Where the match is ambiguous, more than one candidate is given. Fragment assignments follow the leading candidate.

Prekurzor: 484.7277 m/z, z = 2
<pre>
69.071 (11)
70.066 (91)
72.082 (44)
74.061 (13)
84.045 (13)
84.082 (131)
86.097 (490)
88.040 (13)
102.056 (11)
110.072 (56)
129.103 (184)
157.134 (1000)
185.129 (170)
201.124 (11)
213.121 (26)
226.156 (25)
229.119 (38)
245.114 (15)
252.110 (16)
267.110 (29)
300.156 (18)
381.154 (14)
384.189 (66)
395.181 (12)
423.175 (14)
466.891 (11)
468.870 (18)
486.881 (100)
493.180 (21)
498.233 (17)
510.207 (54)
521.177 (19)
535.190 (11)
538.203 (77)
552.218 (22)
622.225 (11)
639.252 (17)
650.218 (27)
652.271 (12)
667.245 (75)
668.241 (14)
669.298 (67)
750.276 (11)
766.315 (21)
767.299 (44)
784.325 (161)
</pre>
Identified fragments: a2 (157.134) | Imm-L/I (86.097) | b2 (185.129) | y7 (784.325) | y6 (669.298) | y3 (384.189) | Imm-H (110.072) | y7-NH3 (767.299) | Imm-V (72.082) | y2-H2O (229.119) | internal HE (267.110) | y7-H2O (766.315) | b3 (300.156) | y4 (498.233) | internal NH (252.110) | internal GNNH (423.175) | internal NHE (381.154) | Imm-E-H2O (84.045) | Imm-D (88.040) | y6-NH3 (652.271) | Imm-E (102.056)
Best hit: AIDGNNHEV, very high, 99%
Elemental formula: C39H61N13O16
Precursor mass error: +5.1 ppm
From protein: Glutamine--fructose-6-phosphate aminotransferase [isomerizing] 2 (GFPT2, O94808)
Protein positions: 41-49
Protein's organism: Homo sapiens
Observed mass: 967.441 Da
Residues whose order the peaks leave open: A1-I2, G4-N5, H7-V9

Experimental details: Source organism: Homo sapiens. Sample conditions: strain: HAP1; material: cultured cells; extract: HLA class I immunopeptides (W6/32 immunoprecipitation). The peptides were not produced by a protease digestion step. Fragmentation was carried out by HCD, with Q Exactive HF as the instrument.